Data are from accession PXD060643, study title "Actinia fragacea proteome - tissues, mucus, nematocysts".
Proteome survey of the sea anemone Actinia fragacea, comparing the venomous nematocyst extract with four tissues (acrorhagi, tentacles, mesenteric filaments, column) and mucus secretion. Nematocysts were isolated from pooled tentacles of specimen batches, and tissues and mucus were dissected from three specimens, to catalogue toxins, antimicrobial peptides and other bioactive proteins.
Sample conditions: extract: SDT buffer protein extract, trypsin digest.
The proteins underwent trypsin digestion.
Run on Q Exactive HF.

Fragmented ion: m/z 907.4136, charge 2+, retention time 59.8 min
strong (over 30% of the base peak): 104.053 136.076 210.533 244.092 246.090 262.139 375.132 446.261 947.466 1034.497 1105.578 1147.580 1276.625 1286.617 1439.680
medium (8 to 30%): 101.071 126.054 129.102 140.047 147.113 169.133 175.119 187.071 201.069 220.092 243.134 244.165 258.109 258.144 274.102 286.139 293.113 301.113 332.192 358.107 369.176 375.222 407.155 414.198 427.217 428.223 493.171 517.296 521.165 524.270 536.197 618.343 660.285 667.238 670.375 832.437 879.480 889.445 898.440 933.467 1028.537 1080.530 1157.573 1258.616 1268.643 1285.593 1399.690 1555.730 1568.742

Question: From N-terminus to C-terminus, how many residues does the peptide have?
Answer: 16 amino acid residues.

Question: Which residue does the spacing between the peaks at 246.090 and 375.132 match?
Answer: Observed 129.042, residue mass 129.043, matched to glutamate (E).

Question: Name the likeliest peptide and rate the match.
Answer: MNEYELSDDVTAAIDK (prob. 0.99)

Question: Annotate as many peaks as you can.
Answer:
y1	147.113
y2	262.139
y3	375.222
y4	446.261
y5	517.296
y6	618.343
y8	832.437
y9	947.466
y10	1034.497
y11	1147.580
y12	1276.625
y13	1439.680
y14	1568.742
b2	246.090
b3	375.132
b5	667.238
y1-H2O	129.102
y12-H2O	1258.616
b3-NH3	358.107
b4-NH3	521.165
internal EL	243.134
internal NE	244.092
internal EY	293.113
internal NEY	407.155
internal NEYE	536.197
immonium M	104.053
immonium Y	136.076

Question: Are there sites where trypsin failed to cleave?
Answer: No site was missed.

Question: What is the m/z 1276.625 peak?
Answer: The peak at m/z 1276.625 is assigned to y12, which represents the last 12 residues (ELSDDVTAAIDK), charge 1+.

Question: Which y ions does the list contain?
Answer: y1, y2, y3, y4, y5, y6, y8, y9, y10, y11, y12, y13 and y14.

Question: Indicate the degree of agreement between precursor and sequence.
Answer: The calculated m/z is 907.4117, so the error is +2.1 ppm.